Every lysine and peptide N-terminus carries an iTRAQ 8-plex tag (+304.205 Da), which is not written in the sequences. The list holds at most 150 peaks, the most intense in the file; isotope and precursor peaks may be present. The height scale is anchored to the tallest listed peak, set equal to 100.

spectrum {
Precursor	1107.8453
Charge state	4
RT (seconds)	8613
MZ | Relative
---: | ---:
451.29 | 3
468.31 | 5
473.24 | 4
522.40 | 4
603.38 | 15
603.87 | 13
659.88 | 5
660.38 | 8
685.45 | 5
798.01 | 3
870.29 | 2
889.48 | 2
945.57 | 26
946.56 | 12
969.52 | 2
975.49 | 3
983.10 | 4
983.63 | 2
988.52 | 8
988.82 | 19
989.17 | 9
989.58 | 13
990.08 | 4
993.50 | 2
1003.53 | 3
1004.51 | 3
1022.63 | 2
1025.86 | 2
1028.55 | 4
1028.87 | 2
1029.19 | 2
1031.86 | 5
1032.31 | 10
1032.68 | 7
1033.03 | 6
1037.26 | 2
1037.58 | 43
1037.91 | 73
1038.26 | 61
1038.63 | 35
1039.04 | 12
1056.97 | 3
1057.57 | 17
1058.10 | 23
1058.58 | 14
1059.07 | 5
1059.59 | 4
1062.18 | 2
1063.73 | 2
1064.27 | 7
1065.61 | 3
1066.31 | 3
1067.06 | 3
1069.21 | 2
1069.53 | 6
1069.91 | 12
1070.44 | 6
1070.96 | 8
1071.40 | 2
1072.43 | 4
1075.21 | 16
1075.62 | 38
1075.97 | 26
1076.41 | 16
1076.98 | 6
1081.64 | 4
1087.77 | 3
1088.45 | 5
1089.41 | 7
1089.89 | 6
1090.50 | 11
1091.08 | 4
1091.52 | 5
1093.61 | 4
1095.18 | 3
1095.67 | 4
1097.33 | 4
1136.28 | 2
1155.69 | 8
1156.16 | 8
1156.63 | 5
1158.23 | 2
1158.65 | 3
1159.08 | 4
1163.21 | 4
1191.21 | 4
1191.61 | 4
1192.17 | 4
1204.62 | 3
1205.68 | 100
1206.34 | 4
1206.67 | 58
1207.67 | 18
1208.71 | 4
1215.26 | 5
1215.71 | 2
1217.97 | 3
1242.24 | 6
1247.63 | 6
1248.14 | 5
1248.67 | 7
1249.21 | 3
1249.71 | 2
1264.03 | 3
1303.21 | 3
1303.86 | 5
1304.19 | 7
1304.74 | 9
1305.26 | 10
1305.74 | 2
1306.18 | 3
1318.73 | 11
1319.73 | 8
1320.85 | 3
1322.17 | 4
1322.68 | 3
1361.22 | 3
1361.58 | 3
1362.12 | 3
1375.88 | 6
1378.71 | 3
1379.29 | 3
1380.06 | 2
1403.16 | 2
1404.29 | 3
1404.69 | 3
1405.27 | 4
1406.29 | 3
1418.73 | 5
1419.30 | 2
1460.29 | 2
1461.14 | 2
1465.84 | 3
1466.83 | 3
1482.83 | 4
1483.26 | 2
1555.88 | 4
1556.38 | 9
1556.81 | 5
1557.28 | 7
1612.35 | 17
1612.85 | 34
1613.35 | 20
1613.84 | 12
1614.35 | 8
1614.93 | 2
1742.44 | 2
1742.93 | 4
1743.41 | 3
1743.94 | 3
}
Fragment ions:
- 451.29: y1 +K
- 522.40: y2 +A
- 685.45: y3 +Y
- 945.57: y5 +PY
- 1205.68: y7 +PY
- 603.38: y7(2+)
- 1318.73: y8 +L
- 1465.84: y9 +F
- 468.31: b1 +Y
- 1057.57: b12(2+)
- 1155.69: b14(2+) +PV
- 1612.85: b22(2+)
- 1090.50: y6-H2O
- 946.56: y5 M+1
- 1319.73: y8 M+1
- 1466.83: y9 M+1
Sequence: YPSYGLNYYQQKPVALINNQFLPYPYYAK [0.90]
Error: -5.4 ppm; Intensity explained: 21%; Species: Bos taurus; Observed mass: 4427.352 Da; Stretches of unproven order: P2-K12, P13-V14, A15-Q20, P23-Y24, P25-Y26

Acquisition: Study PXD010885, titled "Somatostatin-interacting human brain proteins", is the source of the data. Derived from Homo sapiens. Sample conditions: material: brain frontal lobe extract; clinical group: non-dementia postmortem; extract: streptavidin affinity capture eluate with biotinylated somatostatin peptide baits; mixed baits: SST28, SST14, SST14Δ7–10 control. The digestion used trypsin. Acquired on Orbitrap Fusion ETD with CID. Fragment m/z values are accurate only to about 0.5.